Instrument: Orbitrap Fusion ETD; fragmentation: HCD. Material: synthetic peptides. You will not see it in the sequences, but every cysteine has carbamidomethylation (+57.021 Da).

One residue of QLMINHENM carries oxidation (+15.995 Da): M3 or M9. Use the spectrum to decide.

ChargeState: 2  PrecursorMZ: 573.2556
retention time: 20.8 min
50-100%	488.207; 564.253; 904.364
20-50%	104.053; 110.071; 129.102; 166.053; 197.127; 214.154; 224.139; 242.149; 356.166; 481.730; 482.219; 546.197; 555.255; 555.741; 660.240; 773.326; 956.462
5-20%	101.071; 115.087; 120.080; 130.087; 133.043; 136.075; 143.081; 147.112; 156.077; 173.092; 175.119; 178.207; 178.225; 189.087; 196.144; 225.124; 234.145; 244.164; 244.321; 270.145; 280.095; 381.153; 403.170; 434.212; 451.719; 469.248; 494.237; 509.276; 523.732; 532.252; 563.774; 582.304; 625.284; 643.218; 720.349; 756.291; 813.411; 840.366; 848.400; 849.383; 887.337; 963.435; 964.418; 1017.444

The site of modification is M9; the peptide is QLMINHENM[+15.9949]. It is M9, and not M3, that fits y1 at 166.053, y5 at 660.240 and y6 at 773.326.

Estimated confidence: confident, 99%
Peak labels: 101.071 a1, 104.053 immonium M, 110.071 immonium H, 166.053 y1, 214.154 a2, 224.139 b2-H2O, 225.124 b2-NH3, 242.149 b2, 280.095 y2, 356.166 b3-NH3, 381.153 int. NHE, 469.248 b4-NH3, 481.730 b8-H2O^2+, 482.219 b8-NH3^2+, 494.237 int. INHE, 546.197 y4, 564.253 prec-H2O^2+, 582.304 b5-H2O, 643.218 y5-NH3, 660.240 y5, 720.349 b6-NH3, 756.291 y6-NH3, 773.326 y6, 840.366 y7-CH4SO, 848.400 b7-H2O, 849.383 b7-NH3, 887.337 y7-NH3, 904.364 y7, 963.435 b8-NH3, 1017.444 y8